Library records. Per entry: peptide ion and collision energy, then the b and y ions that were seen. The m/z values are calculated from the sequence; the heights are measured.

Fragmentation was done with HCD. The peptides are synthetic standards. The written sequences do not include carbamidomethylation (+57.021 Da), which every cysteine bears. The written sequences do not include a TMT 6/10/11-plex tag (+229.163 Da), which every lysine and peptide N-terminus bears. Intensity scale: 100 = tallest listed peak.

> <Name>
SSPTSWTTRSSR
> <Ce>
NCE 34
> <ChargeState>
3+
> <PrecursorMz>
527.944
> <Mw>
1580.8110
Peak m/z,int,Ion
175.12,58,y1
253.15,6,y4++
262.15,8,y2
303.67,15,y5++
317.20,21,b1
349.18,32,y3
354.19,7,y6++
404.23,67,b2
447.23,14,y7++
490.75,12,y8++
589.80,40,y10++
602.33,46,b4
606.33,6,y5
617.32,18,b9++
633.32,36,y11++
660.84,7,b10++
689.37,100,b5
704.36,53,b11++
707.38,8,y6
875.45,10,b6
END

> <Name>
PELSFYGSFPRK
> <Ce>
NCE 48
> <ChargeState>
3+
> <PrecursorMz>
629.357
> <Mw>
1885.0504
Peak m/z,int,Ion
315.22,3,y3++
327.22,4,b1
376.28,100,y1
456.27,77,b2
569.35,43,b3
656.38,51,b4
803.45,22,b5
863.53,4,y5
920.55,6,y6
966.51,5,b6
1083.61,8,y7
1230.68,6,y8
1317.72,5,y9
END

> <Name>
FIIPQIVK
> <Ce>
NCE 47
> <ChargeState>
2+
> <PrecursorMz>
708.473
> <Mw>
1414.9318
Peak m/z,int,Ion
376.28,32,y1
377.24,100,b1
475.34,19,y2
490.32,50,b2
588.43,10,y3
603.41,17,b3
700.46,1,b4
716.49,3,y4
813.54,17,y5
828.52,2,b5
926.62,1,y6
END

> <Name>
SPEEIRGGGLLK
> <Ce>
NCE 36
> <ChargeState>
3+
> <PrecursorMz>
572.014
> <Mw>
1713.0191
Peak m/z,int,Ion
317.20,28,b1
376.28,22,y1
471.27,11,b6++
489.36,22,y2
521.85,100,y8++
543.30,22,b3
586.37,17,y9++
669.88,6,b11++
672.34,61,b4
699.42,44,y11++
716.49,6,y5
773.51,33,y6
785.42,11,b5
END

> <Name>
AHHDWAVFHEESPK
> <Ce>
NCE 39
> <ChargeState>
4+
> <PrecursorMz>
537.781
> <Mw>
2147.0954
Peak m/z,int,Ion
219.64,3,b2++
237.17,24,y2++
280.68,2,y3++
288.17,15,b3++
301.21,31,b1
345.68,82,b4++
376.28,46,y1
438.27,86,b2
438.72,35,b5++
444.23,5,b9+++
473.33,97,y2
474.24,100,b6++
478.26,15,y6++
487.24,7,b10+++
523.77,55,b7++
530.25,4,b11+++
551.79,5,y7++
559.27,1,b12+++
560.36,37,y3
575.33,5,b3
597.31,14,b8++
601.32,3,y8++
636.84,3,y9++
665.84,2,b9++
689.40,30,y4
729.88,3,y10++
787.40,3,y11++
818.45,23,y5
876.43,2,b5
947.47,4,b6
955.50,5,y6
1046.54,5,b7
1102.57,3,y7
1193.61,3,b8
END

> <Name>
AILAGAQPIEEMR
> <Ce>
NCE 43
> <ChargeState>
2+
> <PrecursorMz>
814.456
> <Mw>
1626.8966
Peak m/z,int,Ion
175.12,34,y1
301.21,100,b1
306.16,43,y2
414.29,61,b2
435.20,17,y3
527.38,33,b3
564.24,4,y4
598.41,20,b4
655.43,29,b5
677.33,1,y5
726.47,17,b6
774.38,13,y6
854.53,17,b7
902.44,2,y7
973.48,2,y8
1030.50,9,y9
1101.54,13,y10
1214.62,12,y11
1327.70,6,y12
END

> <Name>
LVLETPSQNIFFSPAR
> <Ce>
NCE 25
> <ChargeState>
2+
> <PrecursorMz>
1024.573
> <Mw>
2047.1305
Peak m/z,int,Ion
175.12,12,y1
343.21,18,y3
343.25,74,b1
430.24,23,y4
442.32,99,b2
555.41,59,b3
577.31,9,y5
684.45,87,b4
724.38,16,y6
785.50,100,b5
837.46,4,y7
951.50,8,y8
969.58,7,b7
1079.56,8,y9
1263.65,66,y11
1324.77,7,b10
1364.70,30,y12
1493.74,15,y13
1705.94,9,b13
END

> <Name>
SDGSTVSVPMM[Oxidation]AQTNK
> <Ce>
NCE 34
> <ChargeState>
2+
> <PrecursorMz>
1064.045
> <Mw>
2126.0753
Peak m/z,int,Ion
317.20,12,b1
376.28,26,y1
432.23,59,b2
489.25,9,b3
490.32,24,y2
576.28,18,b4
591.37,29,y3
677.33,35,b5
719.42,18,y4
776.40,56,b6
790.46,21,y5
863.43,91,b7
937.50,3,y6
962.50,100,b8
1165.59,65,y8
1190.59,9,b10
1264.66,6,y9
1351.69,12,y10
1450.76,3,y11
END

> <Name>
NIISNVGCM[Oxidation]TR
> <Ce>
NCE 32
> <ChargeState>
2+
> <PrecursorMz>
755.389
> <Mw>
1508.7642
Peak m/z,int,Ion
175.12,40,y1
276.17,14,y2
344.21,100,b1
457.30,96,b2
570.38,67,b3
640.25,8,y5
657.41,21,b4
739.32,5,y6
771.46,40,b5
853.37,7,y7
870.52,36,b6
927.55,20,b7
940.40,18,y8
1053.48,23,y9
1087.58,13,b8
1166.57,9,y10
END

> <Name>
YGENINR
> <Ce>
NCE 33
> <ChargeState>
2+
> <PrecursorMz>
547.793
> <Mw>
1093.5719
Peak m/z,int,Ion
175.12,100,y1
289.16,9,y2
393.23,27,b1
402.25,6,y3
450.26,9,b2
516.29,39,y4
579.30,44,b3
645.33,3,y5
693.34,62,b4
702.35,25,y6
806.42,28,b5
920.47,34,b6
END

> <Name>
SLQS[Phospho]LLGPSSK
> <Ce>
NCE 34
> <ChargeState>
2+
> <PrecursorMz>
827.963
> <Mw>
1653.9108
Peak m/z,int,Ion
317.20,37,b1
376.28,53,y1
430.29,36,b2
463.31,18,y2
550.34,3,y3
558.34,38,b3
647.39,49,y4
704.41,100,y5
817.50,42,y6
930.58,22,y7
951.51,11,b6
1008.53,6,b7
END

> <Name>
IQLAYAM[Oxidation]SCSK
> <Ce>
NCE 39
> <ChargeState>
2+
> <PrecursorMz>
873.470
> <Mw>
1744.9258
Peak m/z,int,Ion
343.25,79,b1
376.28,35,y1
463.31,24,y2
471.31,100,b2
584.40,51,b3
623.34,24,y3
655.43,58,b4
710.37,26,y4
818.50,30,b5
857.41,2,y5
889.53,20,b6
928.44,2,y6
1091.51,1,y7
1162.54,1,y8
END